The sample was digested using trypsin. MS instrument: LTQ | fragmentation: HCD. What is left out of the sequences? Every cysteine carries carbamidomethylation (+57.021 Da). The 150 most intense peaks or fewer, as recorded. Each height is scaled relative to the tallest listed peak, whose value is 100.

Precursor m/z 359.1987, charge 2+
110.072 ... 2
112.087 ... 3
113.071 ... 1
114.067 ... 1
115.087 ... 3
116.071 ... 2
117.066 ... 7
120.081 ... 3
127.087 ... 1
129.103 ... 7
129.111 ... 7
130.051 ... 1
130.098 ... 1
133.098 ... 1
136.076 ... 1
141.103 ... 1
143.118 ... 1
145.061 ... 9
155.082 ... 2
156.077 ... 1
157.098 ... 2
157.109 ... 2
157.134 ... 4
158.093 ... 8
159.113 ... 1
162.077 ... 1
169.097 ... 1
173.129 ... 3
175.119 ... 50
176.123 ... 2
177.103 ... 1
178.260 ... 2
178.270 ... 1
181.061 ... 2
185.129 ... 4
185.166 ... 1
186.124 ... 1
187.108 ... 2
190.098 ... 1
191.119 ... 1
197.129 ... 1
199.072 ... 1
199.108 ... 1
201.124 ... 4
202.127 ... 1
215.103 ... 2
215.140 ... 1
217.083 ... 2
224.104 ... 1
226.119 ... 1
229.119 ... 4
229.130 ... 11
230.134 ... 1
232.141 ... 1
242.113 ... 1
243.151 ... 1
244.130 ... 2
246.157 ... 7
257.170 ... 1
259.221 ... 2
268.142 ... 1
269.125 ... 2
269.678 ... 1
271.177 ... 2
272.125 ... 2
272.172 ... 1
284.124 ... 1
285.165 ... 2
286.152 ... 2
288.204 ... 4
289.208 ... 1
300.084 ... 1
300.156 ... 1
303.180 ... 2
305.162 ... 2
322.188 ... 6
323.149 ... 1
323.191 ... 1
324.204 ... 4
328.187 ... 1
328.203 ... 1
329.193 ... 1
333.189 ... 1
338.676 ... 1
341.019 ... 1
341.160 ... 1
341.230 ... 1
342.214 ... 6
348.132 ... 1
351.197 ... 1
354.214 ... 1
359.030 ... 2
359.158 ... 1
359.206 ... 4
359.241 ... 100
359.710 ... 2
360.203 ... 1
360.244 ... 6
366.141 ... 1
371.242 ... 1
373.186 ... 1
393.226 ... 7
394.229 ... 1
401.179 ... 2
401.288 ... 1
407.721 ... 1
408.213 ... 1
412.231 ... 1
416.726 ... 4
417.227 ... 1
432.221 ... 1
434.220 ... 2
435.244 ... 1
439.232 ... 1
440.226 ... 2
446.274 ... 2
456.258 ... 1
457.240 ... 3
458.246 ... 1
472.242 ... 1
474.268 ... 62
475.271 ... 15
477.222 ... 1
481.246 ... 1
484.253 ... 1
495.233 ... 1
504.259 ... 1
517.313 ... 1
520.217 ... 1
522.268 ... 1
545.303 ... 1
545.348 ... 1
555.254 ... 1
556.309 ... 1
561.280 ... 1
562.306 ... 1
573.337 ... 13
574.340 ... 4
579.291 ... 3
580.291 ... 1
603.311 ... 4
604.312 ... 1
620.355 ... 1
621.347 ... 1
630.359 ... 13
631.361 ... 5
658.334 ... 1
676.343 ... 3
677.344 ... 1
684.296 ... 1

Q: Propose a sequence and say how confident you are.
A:
  SGVDLAR (95%)

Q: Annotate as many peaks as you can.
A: imm(R-NH3) 112.09, a2 117.07, int(GV-CO) 129.10, b2 145.06, int(GV) 157.10, y1-H2O 157.11, int(LA-CO) 157.13, y1-NH3 158.09, y1 175.12, y1 isotope 176.12, int(LA) 185.13, int(VD-CO) 187.11, int(DL-CO) 201.12, int(DL-CO) isotope 202.13, int(VD) 215.10, b3-H2O 226.12, int(DL) 229.12, y2-NH3 229.13, y2-NH3 isotope 230.13, b3 244.13, y2 246.16, int(GVD) 272.13, int(DLA) 300.16, int(VDL) 328.19, y3-H2O 341.23, y3-NH3 342.21, y4-H2O 456.26, y4-NH3 457.24, y4-NH3 isotope 458.25, b5 472.24, y4 474.27, y4 isotope 475.27, y5-NH3 556.31, y5 573.34, y5 isotope 574.34, y6 630.36, y6 isotope 631.36

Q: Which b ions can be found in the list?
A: b2, b3 and b5.

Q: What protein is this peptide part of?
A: Cobalamin synthesis protein, P47K family (RHE_CH03625, Q2K456), residues 193 to 199.

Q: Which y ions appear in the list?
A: y1, y2, y4, y5 and y6.

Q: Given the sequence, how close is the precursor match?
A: By calculation the m/z is 359.1981, which means an error of +1.6 ppm.